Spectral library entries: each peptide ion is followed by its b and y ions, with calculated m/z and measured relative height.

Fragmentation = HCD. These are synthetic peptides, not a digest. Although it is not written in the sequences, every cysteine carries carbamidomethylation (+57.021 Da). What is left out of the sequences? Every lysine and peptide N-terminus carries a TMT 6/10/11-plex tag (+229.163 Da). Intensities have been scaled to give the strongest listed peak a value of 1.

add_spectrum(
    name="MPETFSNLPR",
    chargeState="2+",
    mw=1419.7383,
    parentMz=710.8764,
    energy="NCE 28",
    msms=[(175.119,0.06,"y1"),(272.172,0.09,"y2"),(361.211,1.00,"b1"),(385.256,0.03,"y3"),(458.263,0.01,"b2"),(530.775,0.05,"y9++"),(586.331,0.03,"y5"),(587.306,0.08,"b3"),(688.354,0.09,"b4"),(733.399,0.03,"y6"),(834.447,0.09,"y7"),(835.422,0.05,"b5"),(922.454,0.02,"b6"),(963.489,0.02,"y8"),(1036.497,0.07,"b7"),(1060.542,0.66,"y9"),(1149.581,0.09,"b8")]
)

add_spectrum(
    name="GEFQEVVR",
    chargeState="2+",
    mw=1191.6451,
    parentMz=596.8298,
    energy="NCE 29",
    msms=[(175.119,1.00,"y1"),(274.187,0.08,"y2"),(287.192,0.04,"b1"),(373.256,0.33,"y3"),(416.234,0.20,"b2"),(563.303,0.13,"b3"),(691.361,0.22,"b4"),(777.425,0.20,"y6"),(820.404,0.91,"b5"),(906.468,0.04,"y7"),(919.472,0.66,"b6"),(1018.541,0.71,"b7")]
)

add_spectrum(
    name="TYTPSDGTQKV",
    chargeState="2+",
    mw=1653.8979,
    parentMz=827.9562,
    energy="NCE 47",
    msms=[(331.218,1.00,"b1"),(475.344,0.23,"y2"),(494.281,0.55,"b2"),(595.329,0.29,"b3"),(603.403,0.09,"y3"),(704.450,0.03,"y4"),(761.472,0.16,"y5"),(779.414,0.02,"b5"),(876.499,0.02,"y6"),(894.441,0.08,"b6"),(951.462,0.02,"b7"),(963.531,0.03,"y7"),(1060.584,0.07,"y8"),(1161.631,0.02,"y9")]
)

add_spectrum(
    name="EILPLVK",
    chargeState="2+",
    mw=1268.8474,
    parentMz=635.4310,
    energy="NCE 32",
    msms=[(343.244,0.02,"y4++"),(359.213,0.35,"b1"),(376.276,0.28,"y1"),(472.297,0.47,"b2"),(475.344,0.12,"y2"),(585.381,0.76,"b3"),(588.428,0.05,"y3"),(682.434,0.02,"b4"),(685.481,1.00,"y4"),(795.518,0.09,"b5"),(798.565,0.25,"y5"),(894.586,0.11,"b6"),(911.649,0.16,"y6")]
)

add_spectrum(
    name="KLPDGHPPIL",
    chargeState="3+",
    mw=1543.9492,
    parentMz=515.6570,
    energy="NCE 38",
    msms=[(245.186,0.03,"y2"),(294.218,0.03,"b1++"),(342.239,0.13,"y3"),(350.760,0.06,"b2++"),(439.292,0.42,"y4"),(456.800,0.40,"b4++"),(485.310,0.41,"b5++"),(553.840,1.00,"b6++"),(587.428,0.03,"b1"),(602.366,0.01,"b7++"),(700.512,0.02,"b2"),(912.592,0.02,"b4"),(969.613,0.04,"b5")]
)

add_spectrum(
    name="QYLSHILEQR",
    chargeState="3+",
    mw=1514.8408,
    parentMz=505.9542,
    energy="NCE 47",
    msms=[(175.119,0.35,"y1"),(303.178,0.50,"y2"),(358.229,1.00,"b1"),(398.227,0.02,"y6++"),(429.737,0.03,"b5++"),(432.220,0.11,"y3"),(521.292,0.75,"b2"),(545.304,0.39,"y4"),(634.376,0.38,"b3"),(658.388,0.23,"y5"),(721.408,0.30,"b4"),(795.447,0.03,"y6"),(858.467,0.01,"b5"),(882.479,0.04,"y7")]
)

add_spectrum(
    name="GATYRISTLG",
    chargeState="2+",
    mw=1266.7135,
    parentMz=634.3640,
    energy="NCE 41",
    msms=[(189.123,0.20,"y2"),(287.192,0.15,"b1"),(290.171,0.03,"y3"),(358.229,0.30,"b2"),(389.724,0.45,"b5++"),(446.266,0.03,"b6++"),(459.276,1.00,"b3"),(489.782,0.07,"b7++"),(490.287,0.01,"y5"),(540.306,0.09,"b8++"),(596.848,0.07,"b9++"),(622.340,0.49,"b4"),(646.388,0.07,"y6"),(778.441,0.03,"b5"),(809.452,0.11,"y7"),(910.499,0.07,"y8"),(981.536,0.09,"y9"),(1079.605,0.03,"b8")]
)

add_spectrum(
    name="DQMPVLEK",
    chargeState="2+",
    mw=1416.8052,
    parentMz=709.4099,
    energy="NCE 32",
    msms=[(345.197,0.38,"b1"),(376.276,0.53,"y1"),(407.765,0.02,"y5++"),(473.256,0.54,"b2"),(505.318,0.24,"y2"),(604.296,0.72,"b3"),(618.402,0.25,"y3"),(717.471,0.07,"y4"),(800.417,0.21,"b5"),(814.524,1.00,"y5"),(913.501,0.17,"b6"),(945.564,0.18,"y6"),(1042.544,0.25,"b7"),(1073.623,0.13,"y7")]
)

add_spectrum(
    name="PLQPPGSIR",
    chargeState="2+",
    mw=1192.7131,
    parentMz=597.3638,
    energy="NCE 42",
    msms=[(175.119,0.65,"y1"),(288.203,0.07,"y2"),(327.223,0.04,"b1"),(375.235,0.02,"y3"),(432.257,0.05,"y4"),(440.307,0.58,"b2"),(529.309,0.13,"y5"),(568.366,1.00,"b3"),(626.362,0.70,"y6"),(665.418,0.02,"b4"),(754.421,0.12,"y7"),(819.493,0.04,"b6"),(867.505,0.08,"y8"),(906.525,0.08,"b7")]
)

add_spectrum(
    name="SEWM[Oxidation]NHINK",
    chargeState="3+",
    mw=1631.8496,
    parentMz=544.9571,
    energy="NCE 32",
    msms=[(317.202,0.02,"b1"),(370.734,0.15,"y4++"),(376.276,0.13,"y1"),(427.756,0.04,"y5++"),(446.245,0.07,"b2"),(490.319,1.00,"y2"),(515.734,0.32,"b6++"),(572.276,0.06,"b7++"),(603.403,0.50,"y3"),(629.298,0.04,"b8++"),(632.324,0.08,"b3"),(740.462,0.04,"y4"),(779.360,0.08,"b4"),(854.505,0.02,"y5"),(893.402,0.16,"b5"),(1030.461,0.03,"b6")]
)

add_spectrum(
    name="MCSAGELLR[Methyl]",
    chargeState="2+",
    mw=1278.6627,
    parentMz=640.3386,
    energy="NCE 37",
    msms=[(189.135,1.00,"y1"),(302.219,0.04,"y2"),(361.211,0.23,"b1"),(415.303,0.18,"y3"),(521.241,0.08,"b2"),(544.345,0.01,"y4"),(601.367,0.04,"y5"),(608.273,0.08,"b3"),(672.404,0.05,"y6"),(679.310,0.10,"b4"),(736.332,0.12,"b5"),(759.436,0.07,"y7"),(865.375,0.46,"b6"),(919.467,0.14,"y8"),(978.459,0.25,"b7"),(1091.543,0.08,"b8")]
)

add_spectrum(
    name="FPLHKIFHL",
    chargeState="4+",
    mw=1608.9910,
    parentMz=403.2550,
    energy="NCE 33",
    msms=[(132.102,0.09,"y1"),(269.161,0.23,"y2"),(341.882,0.06,"y6+++"),(361.236,0.59,"b5+++"),(362.721,0.22,"b4++"),(377.239,1.00,"b1"),(398.930,0.27,"b6+++"),(411.927,0.01,"y8+++"),(416.229,0.06,"y3"),(443.789,0.13,"y5++"),(447.953,0.06,"b7+++"),(474.291,0.11,"b2"),(493.639,0.03,"b8+++"),(512.319,0.24,"y6++"),(529.313,0.04,"y4"),(541.350,0.18,"b5++"),(568.861,0.03,"y7++"),(587.375,0.53,"b3"),(597.892,0.13,"b6++"),(617.387,0.01,"y8++"),(671.426,0.15,"b7++")]
)

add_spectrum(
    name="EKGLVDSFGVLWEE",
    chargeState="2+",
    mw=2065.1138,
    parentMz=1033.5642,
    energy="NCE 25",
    msms=[(277.103,0.04,"y2"),(359.213,0.02,"b1"),(463.182,0.11,"y3"),(576.266,0.07,"y4"),(594.355,0.02,"b7++"),(667.890,0.05,"b8++"),(696.400,0.13,"b9++"),(716.471,0.02,"b2"),(732.356,0.02,"y6"),(745.935,0.51,"b10++"),(802.477,1.00,"b11++"),(879.425,0.01,"y7"),(886.576,0.02,"b4"),(895.516,0.38,"b12++"),(960.038,0.54,"b13++"),(966.457,0.07,"y8"),(985.645,0.05,"b5"),(1100.672,0.18,"b6"),(1187.704,0.03,"b7"),(1334.772,0.05,"b8"),(1391.793,0.03,"b9"),(1490.862,0.10,"b10"),(1603.946,0.07,"b11")]
)

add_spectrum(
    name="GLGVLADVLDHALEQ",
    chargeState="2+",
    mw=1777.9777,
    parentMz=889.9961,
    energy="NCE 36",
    msms=[(147.076,0.11,"y1"),(287.192,0.04,"b1"),(400.276,0.08,"b2"),(457.297,0.10,"b3"),(556.366,0.29,"b4"),(597.299,0.05,"y5"),(660.380,1.00,"b11++"),(669.450,0.25,"b5"),(695.898,0.36,"b12++"),(740.487,0.16,"b6"),(752.440,0.08,"b13++"),(816.962,0.08,"b14++"),(855.514,0.92,"b7"),(954.582,0.52,"b8"),(1067.666,0.45,"b9"),(1182.693,0.24,"b10")]
)